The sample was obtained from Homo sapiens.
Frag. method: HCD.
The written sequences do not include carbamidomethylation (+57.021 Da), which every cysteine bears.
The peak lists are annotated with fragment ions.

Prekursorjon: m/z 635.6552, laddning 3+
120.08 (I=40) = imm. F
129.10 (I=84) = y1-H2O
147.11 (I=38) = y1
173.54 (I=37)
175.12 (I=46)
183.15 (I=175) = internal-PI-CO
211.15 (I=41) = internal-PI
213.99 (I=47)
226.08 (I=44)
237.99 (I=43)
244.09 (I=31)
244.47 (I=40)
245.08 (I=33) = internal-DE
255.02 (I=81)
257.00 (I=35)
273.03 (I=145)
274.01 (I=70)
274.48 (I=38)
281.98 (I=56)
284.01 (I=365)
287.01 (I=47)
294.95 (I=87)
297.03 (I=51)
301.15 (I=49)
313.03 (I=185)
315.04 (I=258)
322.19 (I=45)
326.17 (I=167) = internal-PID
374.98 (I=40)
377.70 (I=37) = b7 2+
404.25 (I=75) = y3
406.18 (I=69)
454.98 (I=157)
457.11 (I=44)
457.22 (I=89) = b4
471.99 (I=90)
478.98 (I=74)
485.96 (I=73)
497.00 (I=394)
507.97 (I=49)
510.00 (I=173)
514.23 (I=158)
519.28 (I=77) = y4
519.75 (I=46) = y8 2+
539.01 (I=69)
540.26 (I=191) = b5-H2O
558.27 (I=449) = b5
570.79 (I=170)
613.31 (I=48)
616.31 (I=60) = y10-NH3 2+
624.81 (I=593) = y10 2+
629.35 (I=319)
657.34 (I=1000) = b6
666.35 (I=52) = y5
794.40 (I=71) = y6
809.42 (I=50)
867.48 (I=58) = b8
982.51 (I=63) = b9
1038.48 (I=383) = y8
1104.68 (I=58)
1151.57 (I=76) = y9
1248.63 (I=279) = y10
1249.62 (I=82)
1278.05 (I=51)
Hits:
1) RNGETVPIDEQFDKEK, high, 99%
Chemical formula: C81H129N23O30 | Precursor mass error: +8.5 ppm | Share of listed intensity explained: 51% | Backbone bonds with an ion: 11 of 15 | Protein: Kinesin-1 heavy chain (KIF5B, P33176) | Protein's organism: Homo sapiens | Measured neutral mass: 1903.944 Da | Residues the ladder does not order: R1-E4, K14-E15